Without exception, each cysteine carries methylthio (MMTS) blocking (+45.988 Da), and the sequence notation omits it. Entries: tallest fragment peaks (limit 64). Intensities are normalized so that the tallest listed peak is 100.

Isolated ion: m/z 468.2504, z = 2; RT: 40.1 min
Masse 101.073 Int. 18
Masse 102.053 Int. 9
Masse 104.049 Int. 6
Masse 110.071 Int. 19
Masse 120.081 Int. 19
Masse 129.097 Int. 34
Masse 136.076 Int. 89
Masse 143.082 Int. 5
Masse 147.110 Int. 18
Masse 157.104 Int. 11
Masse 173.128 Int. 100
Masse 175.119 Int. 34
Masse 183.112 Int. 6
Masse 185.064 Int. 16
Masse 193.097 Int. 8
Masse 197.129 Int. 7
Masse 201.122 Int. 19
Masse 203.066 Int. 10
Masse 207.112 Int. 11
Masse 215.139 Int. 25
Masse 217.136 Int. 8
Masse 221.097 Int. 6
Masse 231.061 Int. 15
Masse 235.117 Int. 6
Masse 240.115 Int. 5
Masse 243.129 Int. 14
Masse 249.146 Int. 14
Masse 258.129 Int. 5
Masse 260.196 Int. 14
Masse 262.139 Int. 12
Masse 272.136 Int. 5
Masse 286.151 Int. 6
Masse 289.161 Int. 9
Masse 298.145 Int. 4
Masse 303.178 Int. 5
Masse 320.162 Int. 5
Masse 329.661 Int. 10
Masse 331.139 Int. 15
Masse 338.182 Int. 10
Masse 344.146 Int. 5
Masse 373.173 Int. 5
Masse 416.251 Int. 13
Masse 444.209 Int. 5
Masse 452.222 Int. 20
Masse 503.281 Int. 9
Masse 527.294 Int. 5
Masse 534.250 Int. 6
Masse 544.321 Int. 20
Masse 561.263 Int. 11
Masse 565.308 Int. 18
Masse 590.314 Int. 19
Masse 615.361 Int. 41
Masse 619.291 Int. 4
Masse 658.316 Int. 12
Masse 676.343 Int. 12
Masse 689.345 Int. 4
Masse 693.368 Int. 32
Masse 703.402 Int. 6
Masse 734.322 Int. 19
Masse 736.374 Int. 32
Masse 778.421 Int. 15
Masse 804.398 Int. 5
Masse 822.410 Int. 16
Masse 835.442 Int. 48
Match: LEQLYNR (secure, 99%)
PTMs: none | Mass error: -1.0 ppm | Backbone bonds with an ion: 6 of 6 | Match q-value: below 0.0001 | Observed mass: 934.486 Da | Order taken from the database: none
Peak annotations:
- 136.08: Y immonium
- 175.12: y1
- 693.37: y5
- 215.14: a2
- 452.22: y3
- 565.31: y4
- 822.41: y6
- 243.13: b2
- 676.34: y5-NH3
- 289.16: y2
- 804.40: y6-H2O
- 272.14: y2-NH3

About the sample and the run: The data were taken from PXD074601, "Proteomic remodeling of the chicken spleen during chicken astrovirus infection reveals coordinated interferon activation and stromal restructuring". The specimen is from Gallus gallus. Conditions of this sample: strain: specific-pathogen-free White Leghorn; material: spleen; time: 4 days post-infection. For digestion, trypsin was used. Note that the instrument was Q Exactive.